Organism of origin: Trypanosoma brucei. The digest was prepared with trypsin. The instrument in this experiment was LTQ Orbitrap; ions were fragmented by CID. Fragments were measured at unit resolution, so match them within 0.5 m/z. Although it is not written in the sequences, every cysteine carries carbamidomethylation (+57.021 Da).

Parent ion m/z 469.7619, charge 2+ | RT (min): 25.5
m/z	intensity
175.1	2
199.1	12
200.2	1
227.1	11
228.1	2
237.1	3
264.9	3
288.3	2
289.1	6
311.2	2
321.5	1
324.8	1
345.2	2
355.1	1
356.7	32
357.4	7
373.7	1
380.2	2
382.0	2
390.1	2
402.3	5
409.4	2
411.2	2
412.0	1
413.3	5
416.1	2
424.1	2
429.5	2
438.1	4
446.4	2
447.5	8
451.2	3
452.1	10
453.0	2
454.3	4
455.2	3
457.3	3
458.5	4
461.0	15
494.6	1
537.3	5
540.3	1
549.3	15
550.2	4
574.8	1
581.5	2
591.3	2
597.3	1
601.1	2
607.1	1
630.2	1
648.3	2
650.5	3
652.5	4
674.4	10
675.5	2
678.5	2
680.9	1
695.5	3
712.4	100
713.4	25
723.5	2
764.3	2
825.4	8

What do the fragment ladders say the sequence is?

The 2+ precursor ion, m/z 469.7619, has neutral mass 937.509 Da.

With water plus a proton (19.018) as the starting point, the y ladder from the C-terminus reads:
y2 289.1: +270.1 = maybe N + R; order not shown
y3 402.3: +113.2 = L/I
y4 549.3: +147.0 = tentatively F, or M(+15.99)
y5 712.4: +163.1 = Y
y6 825.4: +113.0 = L/I
From the end of the y ladder to the whole peptide (MH+): 113.1 = L/I

b ladder (N-terminus first), start = proton (1.007):
b2 227.1: +226.1 = maybe E + P, or L/I + L/I; order not shown
b4 537.3: +310.2 = maybe F + Y, or M(+15.99) + Y; order not shown
b5 650.5: +113.2 = L/I
b6 764.3: +113.8 = N
Difference between MH+ less water and the last b ion: 156.2 = R

Result: LLY[147.0]LNR, incomplete where a mass is shown. L = Leu or Ile.

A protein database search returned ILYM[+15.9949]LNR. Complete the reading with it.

The gap of 147.0 is M[+15.9949], calculated 147.035.
Its calculated mass is 937.506 Da, and the precursor gives 937.509.

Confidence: 0.99
Peak annotations:
y2: 289.1
y3: 402.3
y4: 549.3
y5: 712.4
y5²⁺: 356.7
y6: 825.4
y6²⁺: 413.3
b2: 227.1
b4: 537.3
b5: 650.5
b6: 764.3
a2: 199.1
prec-H2O²⁺: 461.0
y4 iso1: 550.2
y5 iso1: 713.4